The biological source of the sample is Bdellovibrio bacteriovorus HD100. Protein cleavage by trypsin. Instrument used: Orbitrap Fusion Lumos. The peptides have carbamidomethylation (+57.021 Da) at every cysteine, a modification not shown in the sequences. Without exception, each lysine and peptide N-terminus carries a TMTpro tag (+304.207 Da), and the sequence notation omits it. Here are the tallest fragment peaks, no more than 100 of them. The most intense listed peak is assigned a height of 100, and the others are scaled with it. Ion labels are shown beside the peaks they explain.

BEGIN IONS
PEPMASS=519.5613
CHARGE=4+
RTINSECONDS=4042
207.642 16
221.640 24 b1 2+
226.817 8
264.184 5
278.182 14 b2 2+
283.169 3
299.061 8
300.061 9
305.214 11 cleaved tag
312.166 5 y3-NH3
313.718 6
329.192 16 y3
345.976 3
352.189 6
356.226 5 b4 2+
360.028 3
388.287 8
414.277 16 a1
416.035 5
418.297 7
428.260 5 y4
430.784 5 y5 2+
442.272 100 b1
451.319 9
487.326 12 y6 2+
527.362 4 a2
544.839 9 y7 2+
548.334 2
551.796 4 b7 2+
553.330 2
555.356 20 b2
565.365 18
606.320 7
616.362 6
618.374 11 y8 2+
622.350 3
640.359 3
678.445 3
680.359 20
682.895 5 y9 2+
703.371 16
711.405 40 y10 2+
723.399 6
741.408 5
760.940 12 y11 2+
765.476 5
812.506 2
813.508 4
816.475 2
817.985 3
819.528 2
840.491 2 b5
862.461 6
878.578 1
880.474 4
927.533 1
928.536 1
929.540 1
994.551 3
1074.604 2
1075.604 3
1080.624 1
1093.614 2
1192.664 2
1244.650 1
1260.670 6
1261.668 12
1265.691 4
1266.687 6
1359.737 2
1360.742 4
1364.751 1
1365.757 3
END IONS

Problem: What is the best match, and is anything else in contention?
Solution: HLVGEFDLKVPGR [firm]

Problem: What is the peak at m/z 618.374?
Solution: You are looking at y8 2+ at m/z 618.374, which corresponds to the last 8 residues (FDLKVPGR), charge 2+.

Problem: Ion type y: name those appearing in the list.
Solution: y3, y4, y5, y6, y7, y8, y9, y10 and y11.